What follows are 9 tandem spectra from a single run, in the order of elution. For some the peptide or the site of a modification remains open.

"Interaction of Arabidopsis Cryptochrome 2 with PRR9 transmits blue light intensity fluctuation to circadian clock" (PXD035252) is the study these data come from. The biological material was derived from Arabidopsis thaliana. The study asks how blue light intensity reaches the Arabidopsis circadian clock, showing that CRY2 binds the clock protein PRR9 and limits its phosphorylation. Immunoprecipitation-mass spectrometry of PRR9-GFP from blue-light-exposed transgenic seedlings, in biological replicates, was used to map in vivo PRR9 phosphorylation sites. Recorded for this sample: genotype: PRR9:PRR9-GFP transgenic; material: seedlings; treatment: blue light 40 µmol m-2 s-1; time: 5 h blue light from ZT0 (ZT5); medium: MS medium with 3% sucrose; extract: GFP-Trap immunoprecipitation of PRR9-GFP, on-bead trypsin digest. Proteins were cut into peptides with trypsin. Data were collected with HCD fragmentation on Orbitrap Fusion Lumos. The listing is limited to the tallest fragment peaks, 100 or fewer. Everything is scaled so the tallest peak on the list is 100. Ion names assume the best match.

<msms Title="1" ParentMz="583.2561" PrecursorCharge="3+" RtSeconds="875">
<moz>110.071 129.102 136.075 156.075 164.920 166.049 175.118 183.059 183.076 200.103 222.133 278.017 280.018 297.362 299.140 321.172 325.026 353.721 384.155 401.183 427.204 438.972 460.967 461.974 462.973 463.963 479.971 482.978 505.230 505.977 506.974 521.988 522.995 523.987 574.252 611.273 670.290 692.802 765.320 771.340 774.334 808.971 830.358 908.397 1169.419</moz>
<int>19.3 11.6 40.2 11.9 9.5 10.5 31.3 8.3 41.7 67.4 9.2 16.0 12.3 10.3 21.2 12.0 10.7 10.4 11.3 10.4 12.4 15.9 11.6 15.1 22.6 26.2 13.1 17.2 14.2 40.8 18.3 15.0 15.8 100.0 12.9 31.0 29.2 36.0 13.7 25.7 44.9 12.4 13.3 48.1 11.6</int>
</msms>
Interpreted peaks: [(175.118, "y1 +R"), (427.204, "y3 +HD"), (670.290, "y6 +GGE"), (771.340, "y7 +T"), (908.397, "y8 +H"), (611.273, "y11^2 +GQQ"), (692.802, "y12^2 +Y"), (774.334, "y13^2 +Y"), (200.103, "b2 +AQ"), (574.252, "y10-NH3^2"), (183.076, "b2-NH3"), (384.155, "int(YYG)"), (110.071, "immonium H"), (136.075, "immonium Y")]
ID: AQYYGQQHTGGEHDR picked at isotope +1
How sure: confident, 99%
Alternatives: -

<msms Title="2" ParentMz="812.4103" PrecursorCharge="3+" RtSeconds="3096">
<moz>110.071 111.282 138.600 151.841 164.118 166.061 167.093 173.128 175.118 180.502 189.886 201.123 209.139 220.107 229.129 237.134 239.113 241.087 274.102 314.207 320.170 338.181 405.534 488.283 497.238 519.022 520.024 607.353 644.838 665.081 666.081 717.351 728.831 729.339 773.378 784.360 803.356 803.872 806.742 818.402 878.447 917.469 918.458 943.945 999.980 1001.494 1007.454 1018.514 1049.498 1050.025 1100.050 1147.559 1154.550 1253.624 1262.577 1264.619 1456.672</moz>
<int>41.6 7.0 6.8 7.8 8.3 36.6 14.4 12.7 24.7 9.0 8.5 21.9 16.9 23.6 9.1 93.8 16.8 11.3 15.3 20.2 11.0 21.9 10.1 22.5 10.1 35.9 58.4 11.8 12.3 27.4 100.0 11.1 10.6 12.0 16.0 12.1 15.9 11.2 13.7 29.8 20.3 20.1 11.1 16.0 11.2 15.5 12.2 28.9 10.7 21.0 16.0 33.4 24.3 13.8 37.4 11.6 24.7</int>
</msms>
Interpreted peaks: [(175.118, "y1 +R"), (488.283, "y4 +EIA"), (717.351, "y6 +ND"), (818.402, "y7 +T"), (917.469, "y8 +V"), (1018.514, "y9 +T"), (1147.559, "y10 +E"), (1262.577, "y11 +D"), (1456.672, "y12 +H(+57.02)"), (728.831, "y12^2"), (999.980, "y17^2"), (1100.050, "y19^2 +TV"), (237.134, "b2 +VH"), (338.181, "b3 +T"), (644.838, "b11^2"), (229.129, "y2-NH3"), (1001.494, "y9-NH3"), (784.360, "y13-NH3^2"), (320.170, "b3-H2O"), (209.139, "a2"), (806.742, "parent-NH3^3"), (173.128, "int(TV-CO)"), (201.123, "int(TV)"), (239.113, "int(HT)"), (314.207, "int(TVL)"), (110.071, "immonium H"), (729.339, "y12^2+i")]
ID: VHTVLISTQH(+57.02)DETVTNDEIAR
How sure: probable, 90%
Alternatives: -

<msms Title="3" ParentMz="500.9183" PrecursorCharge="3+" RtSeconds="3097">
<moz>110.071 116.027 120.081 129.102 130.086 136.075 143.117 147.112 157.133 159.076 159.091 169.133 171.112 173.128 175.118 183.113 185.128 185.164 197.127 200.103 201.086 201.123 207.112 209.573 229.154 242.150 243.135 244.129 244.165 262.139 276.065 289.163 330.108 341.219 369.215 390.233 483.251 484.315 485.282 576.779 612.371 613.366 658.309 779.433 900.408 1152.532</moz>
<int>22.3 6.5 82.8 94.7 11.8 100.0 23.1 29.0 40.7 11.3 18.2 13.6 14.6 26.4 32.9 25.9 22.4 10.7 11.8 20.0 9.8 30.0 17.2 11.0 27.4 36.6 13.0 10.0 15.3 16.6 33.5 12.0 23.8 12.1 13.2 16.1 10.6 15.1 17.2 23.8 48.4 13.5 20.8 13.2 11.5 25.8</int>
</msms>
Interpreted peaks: [(147.112, "y1 +K"), (262.139, "y2 +D"), (390.233, "y3 +K"), (779.433, "y6 +EFI"), (576.779, "y10^2"), (658.309, "y11^2 +Y"), (185.128, "b2 +LA"), (129.102, "y1-H2O"), (130.086, "y1-NH3"), (244.129, "y2-H2O"), (157.133, "a2"), (120.081, "immonium F"), (136.075, "immonium Y")]
ID: LAYGDNSEFIKDK picked at isotope +1
How sure: confident, 99%
Alternatives: -

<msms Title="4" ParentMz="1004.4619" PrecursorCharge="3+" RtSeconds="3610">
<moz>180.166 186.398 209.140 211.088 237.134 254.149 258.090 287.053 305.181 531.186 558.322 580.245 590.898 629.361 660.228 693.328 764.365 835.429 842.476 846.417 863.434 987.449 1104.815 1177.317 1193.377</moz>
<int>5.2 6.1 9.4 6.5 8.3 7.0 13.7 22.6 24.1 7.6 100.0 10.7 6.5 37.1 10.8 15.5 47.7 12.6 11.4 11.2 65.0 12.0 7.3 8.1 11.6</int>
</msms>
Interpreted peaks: [(305.181, "y3 +SAK"), (558.322, "y6 +PGV"), (629.361, "y7 +A"), (842.476, "y9 +NV"), (237.134, "b2 +HV"), (580.245, "b6"), (693.328, "b7 +I"), (764.365, "b8 +A"), (863.434, "b9 +V"), (209.140, "a2"), (254.149, "int(PGV)"), (258.090, "int(PC(+57.02))"), (531.186, "int(PC(+57.02)SGE)"), (660.228, "int(PC(+57.02)SGEE)")]
ID: HVNGGDIAVPC(+57.02)SGEEC(+57.02)SNGDINVAPGVSAK picked at isotope +1
How sure: probable, 85%
Alternatives: -

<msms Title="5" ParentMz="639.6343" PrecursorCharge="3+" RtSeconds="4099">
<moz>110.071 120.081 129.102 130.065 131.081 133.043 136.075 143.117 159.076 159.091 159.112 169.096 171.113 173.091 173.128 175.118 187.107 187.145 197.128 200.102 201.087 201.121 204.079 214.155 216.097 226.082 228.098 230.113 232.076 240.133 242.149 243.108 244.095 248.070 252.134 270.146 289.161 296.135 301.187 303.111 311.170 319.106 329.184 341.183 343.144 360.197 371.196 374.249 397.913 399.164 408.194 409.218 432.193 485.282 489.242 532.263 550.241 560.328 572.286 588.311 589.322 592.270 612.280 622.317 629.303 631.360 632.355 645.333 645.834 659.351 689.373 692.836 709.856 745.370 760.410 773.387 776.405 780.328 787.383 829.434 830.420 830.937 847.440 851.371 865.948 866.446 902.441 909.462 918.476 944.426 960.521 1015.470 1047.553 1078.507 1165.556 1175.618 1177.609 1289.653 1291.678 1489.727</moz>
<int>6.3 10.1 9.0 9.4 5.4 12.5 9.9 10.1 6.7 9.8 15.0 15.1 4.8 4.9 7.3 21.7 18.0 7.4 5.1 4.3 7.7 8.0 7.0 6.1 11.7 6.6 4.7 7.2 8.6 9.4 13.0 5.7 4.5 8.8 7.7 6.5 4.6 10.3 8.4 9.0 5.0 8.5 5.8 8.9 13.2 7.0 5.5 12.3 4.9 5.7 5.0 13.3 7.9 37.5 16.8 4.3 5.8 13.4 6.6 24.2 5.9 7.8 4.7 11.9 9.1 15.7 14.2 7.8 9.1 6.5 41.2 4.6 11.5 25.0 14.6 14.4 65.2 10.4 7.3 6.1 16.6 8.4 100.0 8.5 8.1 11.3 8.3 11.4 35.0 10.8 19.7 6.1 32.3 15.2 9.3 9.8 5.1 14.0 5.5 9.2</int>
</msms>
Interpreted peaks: [(175.118, "y1 +R"), (360.197, "y3 +NA"), (489.242, "y4 +E"), (588.311, "y5 +V"), (659.351, "y6 +A"), (773.387, "y7 +N"), (902.441, "y8 +E"), (159.076, "b1 +(+57.02)-T"), (296.135, "b2 +H"), (409.218, "b3 +L"), (572.286, "b4 +Y"), (629.303, "b5 +G"), (408.194, "b6^2 +W"), (944.426, "b7 +E"), (1015.470, "b8 +A"), (131.081, "a1"), (110.071, "immonium H"), (136.075, "immonium Y"), (159.091, "immonium W")]
ID: (+57.02)-THLYGWEAENAVENAR
How sure: likely, 80%
Alternatives: TH(+57.02)LYGWEAENAVENAR - unlikely, 10%
Localization is not certain.

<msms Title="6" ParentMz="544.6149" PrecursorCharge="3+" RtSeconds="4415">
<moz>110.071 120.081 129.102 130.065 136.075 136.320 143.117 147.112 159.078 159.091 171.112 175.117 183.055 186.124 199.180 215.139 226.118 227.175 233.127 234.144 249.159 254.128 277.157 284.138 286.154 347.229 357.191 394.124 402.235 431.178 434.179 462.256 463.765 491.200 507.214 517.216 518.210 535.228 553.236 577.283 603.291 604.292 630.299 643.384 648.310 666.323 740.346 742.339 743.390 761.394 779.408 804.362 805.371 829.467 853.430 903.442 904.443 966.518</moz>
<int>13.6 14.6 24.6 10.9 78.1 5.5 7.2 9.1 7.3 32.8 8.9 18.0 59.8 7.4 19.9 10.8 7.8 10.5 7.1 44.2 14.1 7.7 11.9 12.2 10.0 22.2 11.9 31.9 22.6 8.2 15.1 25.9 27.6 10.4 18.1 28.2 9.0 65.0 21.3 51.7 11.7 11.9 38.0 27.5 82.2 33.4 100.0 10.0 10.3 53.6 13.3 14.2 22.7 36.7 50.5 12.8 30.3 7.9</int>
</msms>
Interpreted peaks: [(147.112, "y1 +K"), (234.144, "y2 +S"), (347.229, "y3 +L"), (462.256, "y4 +D"), (577.283, "y5 +D"), (740.346, "y6 +Y"), (853.430, "y7 +I"), (966.518, "y8 +I"), (553.236, "b4"), (666.323, "b5 +L"), (779.408, "b6 +I"), (129.102, "y1-H2O"), (743.390, "y12-NH3^2"), (434.179, "b3-H2O"), (535.228, "b4-H2O"), (648.310, "b5-H2O"), (761.394, "b6-H2O"), (199.180, "int(LI-CO)"), (215.139, "int(TL)"), (227.175, "int(LI)"), (249.159, "int(IY-CO)"), (277.157, "int(IY)"), (394.124, "int(YDD)"), (431.178, "int(DDLS)"), (110.071, "immonium H"), (136.075, "immonium Y")]
ID: EQH(+57.02)TLIIYDDLSK
How sure: unlikely, 35%
Alternatives: (+57.02)-EQHTLIIYDDLSK - unlikely, 35%
Localization is not certain.

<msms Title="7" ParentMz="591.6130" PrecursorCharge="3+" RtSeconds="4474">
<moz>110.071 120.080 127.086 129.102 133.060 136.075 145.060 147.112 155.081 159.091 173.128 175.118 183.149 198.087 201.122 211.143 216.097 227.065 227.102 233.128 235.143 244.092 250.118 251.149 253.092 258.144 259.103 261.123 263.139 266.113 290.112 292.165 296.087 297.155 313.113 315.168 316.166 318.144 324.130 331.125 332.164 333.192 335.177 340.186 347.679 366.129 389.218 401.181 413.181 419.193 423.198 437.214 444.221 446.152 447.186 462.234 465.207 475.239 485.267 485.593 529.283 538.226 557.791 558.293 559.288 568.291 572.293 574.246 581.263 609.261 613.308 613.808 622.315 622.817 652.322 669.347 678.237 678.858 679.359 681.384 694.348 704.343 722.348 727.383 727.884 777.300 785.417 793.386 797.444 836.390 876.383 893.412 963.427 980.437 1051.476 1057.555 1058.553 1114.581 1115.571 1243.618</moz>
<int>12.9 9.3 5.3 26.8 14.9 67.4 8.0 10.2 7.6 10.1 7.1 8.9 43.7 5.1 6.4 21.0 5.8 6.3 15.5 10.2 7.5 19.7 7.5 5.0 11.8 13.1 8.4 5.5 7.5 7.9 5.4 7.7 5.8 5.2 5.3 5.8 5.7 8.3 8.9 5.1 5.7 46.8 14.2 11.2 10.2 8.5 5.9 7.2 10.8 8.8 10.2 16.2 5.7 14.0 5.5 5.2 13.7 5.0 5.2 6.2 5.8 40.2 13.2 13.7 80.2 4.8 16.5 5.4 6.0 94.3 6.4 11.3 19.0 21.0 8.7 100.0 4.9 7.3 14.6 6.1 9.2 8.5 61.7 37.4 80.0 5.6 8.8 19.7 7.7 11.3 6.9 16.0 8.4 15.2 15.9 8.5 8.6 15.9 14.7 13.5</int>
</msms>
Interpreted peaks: [(147.112, "y1 +K"), (333.192, "y2 +W"), (462.234, "y3 +E"), (559.288, "y4 +P"), (836.390, "y6 +NY"), (893.412, "y7 +G"), (980.437, "y8 +S"), (423.198, "b3 +(+57.02)-DLH"), (538.226, "b4 +D"), (609.261, "b5 +A"), (722.348, "b6 +I"), (793.386, "b7 +A"), (1051.476, "b10 +SGN"), (129.102, "y1-H2O"), (316.166, "y2-NH3"), (444.221, "y3-H2O"), (876.383, "y7-NH3"), (963.427, "y8-NH3"), (145.060, "a1"), (258.144, "a2"), (581.263, "a5"), (694.348, "a6"), (198.087, "int(ASG-H2O)"), (216.097, "int(ASG)"), (259.103, "int(SGN)"), (324.130, "int(HDA)"), (413.181, "int(PEW)"), (437.214, "int(LHDA)"), (110.071, "immonium H"), (136.075, "immonium Y"), (159.091, "immonium W")]
ID: (+57.02)-DLHDAIASGNYPEWK
How sure: possible, 55%
Alternatives: DLH(+57.02)DAIASGNYPEWK - unlikely, 20%
Localization is not certain.

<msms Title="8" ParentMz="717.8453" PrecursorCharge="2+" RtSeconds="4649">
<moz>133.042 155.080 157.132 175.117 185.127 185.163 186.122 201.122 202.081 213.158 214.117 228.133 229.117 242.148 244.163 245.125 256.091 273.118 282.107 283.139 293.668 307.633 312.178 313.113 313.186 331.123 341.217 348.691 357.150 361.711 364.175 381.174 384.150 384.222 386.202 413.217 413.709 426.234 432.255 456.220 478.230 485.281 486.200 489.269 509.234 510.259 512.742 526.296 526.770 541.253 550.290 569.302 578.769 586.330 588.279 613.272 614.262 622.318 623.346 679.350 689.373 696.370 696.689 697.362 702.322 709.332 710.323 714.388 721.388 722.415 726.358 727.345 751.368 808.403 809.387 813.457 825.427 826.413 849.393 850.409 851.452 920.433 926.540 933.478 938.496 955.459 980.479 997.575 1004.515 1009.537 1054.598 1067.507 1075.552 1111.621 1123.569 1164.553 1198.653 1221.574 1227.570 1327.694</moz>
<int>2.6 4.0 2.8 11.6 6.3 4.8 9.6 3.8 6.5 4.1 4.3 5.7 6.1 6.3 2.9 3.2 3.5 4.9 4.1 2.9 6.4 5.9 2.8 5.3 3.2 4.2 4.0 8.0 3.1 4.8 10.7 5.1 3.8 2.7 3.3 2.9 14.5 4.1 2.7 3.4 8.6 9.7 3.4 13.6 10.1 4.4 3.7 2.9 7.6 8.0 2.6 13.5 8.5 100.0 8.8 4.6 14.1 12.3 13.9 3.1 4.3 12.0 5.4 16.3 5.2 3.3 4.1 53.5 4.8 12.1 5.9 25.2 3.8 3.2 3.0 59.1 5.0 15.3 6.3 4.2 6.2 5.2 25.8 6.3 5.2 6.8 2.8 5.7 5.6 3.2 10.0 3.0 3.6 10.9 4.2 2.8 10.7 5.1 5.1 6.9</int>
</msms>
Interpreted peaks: [(244.163, "y2 +PK"), (588.279, "y5 +PSC(+57.02)"), (702.322, "y6 +N"), (849.393, "y7 +F"), (920.433, "y8 +A"), (1067.507, "y9 +F"), (1164.553, "y10 +P"), (1221.574, "y11 +G"), (214.117, "b2 +NV"), (186.122, "a2"), (709.332, "parent-NH3^2"), (133.042, "immonium C(cam)")]
ID: NVGPFAFNPSC(+57.02)PK
How sure: probable, 90%
Alternatives: -

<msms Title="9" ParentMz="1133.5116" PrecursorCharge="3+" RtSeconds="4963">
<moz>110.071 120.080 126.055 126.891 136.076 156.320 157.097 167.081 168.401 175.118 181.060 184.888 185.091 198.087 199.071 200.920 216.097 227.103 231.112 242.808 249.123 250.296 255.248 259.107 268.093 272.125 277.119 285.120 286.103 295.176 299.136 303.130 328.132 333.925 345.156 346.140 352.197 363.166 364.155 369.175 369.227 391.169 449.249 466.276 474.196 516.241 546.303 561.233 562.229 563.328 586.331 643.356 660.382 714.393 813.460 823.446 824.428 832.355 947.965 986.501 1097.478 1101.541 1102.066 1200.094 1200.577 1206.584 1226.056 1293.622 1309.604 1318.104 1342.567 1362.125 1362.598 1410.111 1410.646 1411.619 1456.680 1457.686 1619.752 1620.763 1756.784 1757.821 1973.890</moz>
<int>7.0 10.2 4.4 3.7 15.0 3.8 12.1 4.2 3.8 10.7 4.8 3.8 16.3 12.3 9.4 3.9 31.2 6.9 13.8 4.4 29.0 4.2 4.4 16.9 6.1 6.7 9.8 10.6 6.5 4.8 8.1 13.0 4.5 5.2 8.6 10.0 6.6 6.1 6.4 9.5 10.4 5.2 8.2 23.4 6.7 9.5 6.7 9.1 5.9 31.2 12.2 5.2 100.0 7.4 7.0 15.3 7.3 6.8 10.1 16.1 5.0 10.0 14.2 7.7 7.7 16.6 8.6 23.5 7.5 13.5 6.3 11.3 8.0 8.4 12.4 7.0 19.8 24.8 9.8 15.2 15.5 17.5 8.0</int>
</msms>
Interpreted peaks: [(175.118, "y1 +R"), (369.227, "y3 +PP"), (466.276, "y4 +P"), (563.328, "y5 +P"), (660.382, "y6 +P"), (823.446, "y7 +Y"), (986.501, "y8 +Y"), (1206.584, "y10 +GY"), (1293.622, "y11 +S"), (1456.680, "y12 +Y"), (1619.752, "y13 +Y"), (1756.784, "y14 +H"), (1226.056, "y20^2"), (1318.104, "y22^2 +PS"), (277.119, "b2 +EF"), (364.155, "b3 +S"), (352.197, "y3-NH3"), (449.249, "y4-NH3"), (546.303, "y5-NH3"), (643.356, "y6-NH3"), (1309.604, "y22-NH3^2"), (259.107, "b2-H2O"), (346.140, "b3-H2O"), (474.196, "b4-H2O"), (561.233, "b5-H2O"), (249.123, "a2"), (157.097, "int(SP-CO)"), (167.081, "int(SP-H2O)"), (185.091, "int(SP)"), (198.087, "int(SQ-H2O)"), (216.097, "int(SQ)"), (272.125, "int(SPS)"), (285.120, "int(SQS-H2O)"), (303.130, "int(SQS)"), (345.156, "int(FSQ-H2O)"), (363.166, "int(FSQ)"), (369.175, "int(SPSP)"), (516.241, "int(PSPYA)"), (110.071, "immonium H"), (120.080, "immonium F"), (136.076, "immonium Y"), (1457.686, "y12+i"), (1620.763, "y13+i")]
ID: EFSQSPSPSPYAFTDHYYSGYYYPPPPPR picked at isotope +1
How sure: confident, 99%
Alternatives: -